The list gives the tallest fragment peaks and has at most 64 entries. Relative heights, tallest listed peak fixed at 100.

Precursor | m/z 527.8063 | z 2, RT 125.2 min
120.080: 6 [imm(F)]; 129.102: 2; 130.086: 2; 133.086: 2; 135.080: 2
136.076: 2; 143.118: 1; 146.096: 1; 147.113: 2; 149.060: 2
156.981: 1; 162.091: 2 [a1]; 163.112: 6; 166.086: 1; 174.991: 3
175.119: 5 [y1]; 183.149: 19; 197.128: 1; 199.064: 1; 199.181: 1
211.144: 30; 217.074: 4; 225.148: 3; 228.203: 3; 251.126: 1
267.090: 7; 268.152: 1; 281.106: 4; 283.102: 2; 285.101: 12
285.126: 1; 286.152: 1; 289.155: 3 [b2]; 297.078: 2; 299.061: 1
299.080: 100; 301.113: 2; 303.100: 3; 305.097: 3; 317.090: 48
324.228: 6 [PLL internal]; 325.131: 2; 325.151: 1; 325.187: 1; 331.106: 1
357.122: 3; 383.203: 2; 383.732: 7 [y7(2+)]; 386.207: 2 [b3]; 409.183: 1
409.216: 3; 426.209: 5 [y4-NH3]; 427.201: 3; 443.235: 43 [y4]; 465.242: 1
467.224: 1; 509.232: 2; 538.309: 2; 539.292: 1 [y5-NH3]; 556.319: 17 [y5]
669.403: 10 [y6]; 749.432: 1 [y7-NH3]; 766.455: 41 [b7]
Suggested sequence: (ac)-FVPLLPGNR
Confidence: 85%
Modified residues: acetylation on the N-terminus
Backbone bonds with an ion: 6 of 8
Protein match: DNA-dependent protein kinase catalytic subunit (PRKDC, P78527)
Position in protein: 1194-1202
Species: Homo sapiens
Precursor neutral mass: 1053.598 Da

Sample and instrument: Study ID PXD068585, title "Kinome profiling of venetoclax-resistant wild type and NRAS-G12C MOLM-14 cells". The sample comes from Homo sapiens. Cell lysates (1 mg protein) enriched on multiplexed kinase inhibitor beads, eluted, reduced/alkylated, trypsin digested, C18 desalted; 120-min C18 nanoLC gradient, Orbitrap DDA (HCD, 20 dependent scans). Sample conditions: strain: MOLM-14; material: cells; genotype: NRAS G12C; extract: multiplexed kinase inhibitor bead enrichment. Enzyme: trypsin. Data were collected with HCD fragmentation on Q Exactive HF.